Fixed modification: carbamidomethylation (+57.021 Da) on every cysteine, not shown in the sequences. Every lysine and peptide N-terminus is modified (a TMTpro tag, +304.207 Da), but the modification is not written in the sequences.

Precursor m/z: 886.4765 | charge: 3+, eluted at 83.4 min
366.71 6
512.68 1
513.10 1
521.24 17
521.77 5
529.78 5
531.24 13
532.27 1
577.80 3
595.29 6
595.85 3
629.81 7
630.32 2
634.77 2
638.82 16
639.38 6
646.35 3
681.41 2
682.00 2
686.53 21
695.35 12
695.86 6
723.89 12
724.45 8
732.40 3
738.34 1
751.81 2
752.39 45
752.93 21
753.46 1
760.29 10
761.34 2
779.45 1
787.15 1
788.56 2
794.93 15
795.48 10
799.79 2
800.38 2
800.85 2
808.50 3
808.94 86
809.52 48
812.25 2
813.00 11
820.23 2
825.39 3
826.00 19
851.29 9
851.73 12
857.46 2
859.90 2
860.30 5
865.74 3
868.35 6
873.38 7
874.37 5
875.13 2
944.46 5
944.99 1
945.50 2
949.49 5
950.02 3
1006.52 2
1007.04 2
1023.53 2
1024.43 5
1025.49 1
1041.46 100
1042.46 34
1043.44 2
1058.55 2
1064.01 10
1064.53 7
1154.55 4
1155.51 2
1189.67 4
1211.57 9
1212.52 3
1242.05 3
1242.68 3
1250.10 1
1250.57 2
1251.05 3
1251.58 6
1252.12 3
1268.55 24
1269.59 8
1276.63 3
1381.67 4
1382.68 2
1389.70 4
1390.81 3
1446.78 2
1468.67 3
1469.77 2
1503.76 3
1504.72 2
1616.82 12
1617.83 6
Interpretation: RGVDIVNMSIGGLPALNDGNNAR
Chance of being right: 99%
Mods: only the fixed ones
Elemental formula: C105[13C]7H190N34[15N]2O36S
Intensity explained: 66%
Bond coverage: 13 of 22
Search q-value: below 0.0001
Source protein: Outer membrane stress sensor protease DegS (KY5_2774, A0A291Q840)
Residues: 437-459
Species: Streptomyces formicae
Peak identities: 1041.46 = y10 | 808.94 = b13 2+ | 752.39 = b12 2+ | 1042.46 = y10 M+1 | 1268.55 = y13 | 686.53 = b10-H2O 2+ | 521.24 = y10 2+ | 638.82 = b9 2+ | 531.24 = y5 | 1616.82 = b13 | 723.89 = b11 2+ | 695.35 = b10 2+ | 760.29 = y7 | 1064.01 = b18 2+ | 1211.57 = y12 | 1269.59 = y13 M+1 | 873.38 = y8 | 595.29 = b8 2+ | 1617.83 = b13 M+1 | 366.71 = b4 2+ | 1251.58 = y13-NH3 | 1024.43 = y10-NH3 | 949.49 = b16 2+ | 529.78 = b7 2+ | 874.37 = y8 M+1 | 1381.67 = y14 | 1154.55 = y11 | 1189.67 = b8 | 1389.70 = b10 | 732.40 = b4 | 1276.63 = b9 | 646.35 = y6 | 577.80 = y11 2+ | 1503.76 = b12 | 1212.52 = y12 M+1 | 1390.81 = b10 M+1 | 1242.05 = b22 2+ | 1468.67 = y15 | 1058.55 = b7 | 761.34 = y7 M+1 | 1382.68 = y14 M+1 | 1469.77 = y15 M+1 | 1446.78 = b11 | 1155.51 = y11 M+1 | 1504.72 = b12 M+1 | 1025.49 = y10-NH3 M+1 | 532.27 = y5 M+1

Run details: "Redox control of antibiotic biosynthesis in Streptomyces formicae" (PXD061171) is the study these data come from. Sample source (organism): Streptomyces formicae. The sample: material: whole-cell biomass; medium: SFM agar; time: 5 days growth. Proteolysis was carried out with trypsin. The fragmentation method was CID, and the measurements were made on Orbitrap Eclipse. The fragment scans are low resolution (about ±0.5 m/z).